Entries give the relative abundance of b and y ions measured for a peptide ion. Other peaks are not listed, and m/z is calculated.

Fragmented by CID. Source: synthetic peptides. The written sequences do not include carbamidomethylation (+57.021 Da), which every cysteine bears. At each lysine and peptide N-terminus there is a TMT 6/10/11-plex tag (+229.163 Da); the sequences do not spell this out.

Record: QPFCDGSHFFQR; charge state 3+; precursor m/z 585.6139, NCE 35
175.119 40 y1
225.627 10 y3 2+
303.178 50 y2
358.229 290 b1
367.690 410 y5 2+
411.206 70 y6 2+
439.717 999 y7 2+
450.246 320 y3
455.282 50 b2
497.230 70 y8 2+
577.246 210 y9 2+
597.314 629 y4
602.350 230 b3
650.780 10 y10 2+
653.298 150 b9 2+
699.306 300 y11 2+
726.832 140 b10 2+
734.373 230 y5
762.381 100 b4
790.861 160 b11 2+
821.405 50 y6
877.408 559 b5
878.427 280 y7
934.429 80 b6
993.454 90 y8
1021.461 150 b7
1153.484 30 y9

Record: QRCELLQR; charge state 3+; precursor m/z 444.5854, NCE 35
175.119 240 y1
208.634 20 y3 2+
257.669 200 b2 2+
303.178 150 y2
329.698 30 y5 2+
337.684 100 b3 2+
358.229 100 b1
402.205 639 b4 2+
409.713 20 y6 2+
416.262 430 y3
458.747 450 b5 2+
487.764 30 y7 2+
514.330 80 b2
515.289 719 b6 2+
529.346 460 y4
579.319 999 b7 2+
658.388 170 y5
803.403 10 b4
818.419 100 y6
916.487 30 b5
1029.571 40 b6

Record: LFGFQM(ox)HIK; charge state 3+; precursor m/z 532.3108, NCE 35
313.713 230 y3 2+
376.276 999 y1
387.231 154 y4 2+
489.360 615 y2
490.323 154 b2
547.344 154 b3
553.786 538 b7 2+
610.328 307 b8 2+
626.419 384 y3
694.413 154 b4
822.471 230 b5
969.507 154 b6

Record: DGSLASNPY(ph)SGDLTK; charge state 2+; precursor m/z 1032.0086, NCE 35
345.197 579 b1
376.276 170 y1
402.219 40 b2
477.323 130 y2
489.251 80 b3
546.762 10 y7 2+
590.407 659 y3
595.289 10 y8 2+
602.335 200 b4
673.372 300 b5
705.434 60 y4
760.404 170 b6
762.456 110 y5
831.403 40 y13 2+
849.488 150 y6
859.914 20 y14 2+
874.447 959 b7
971.500 40 b8
1092.518 100 y7
1189.570 999 y8
1214.529 50 b9
1301.561 20 b10
1303.613 170 y9
1358.583 30 b11
1390.645 220 y10
1461.682 150 y11
1473.610 340 b12
1574.766 40 y12
1586.694 50 b13
1661.798 20 y13
1687.741 20 b14
1718.820 539 y14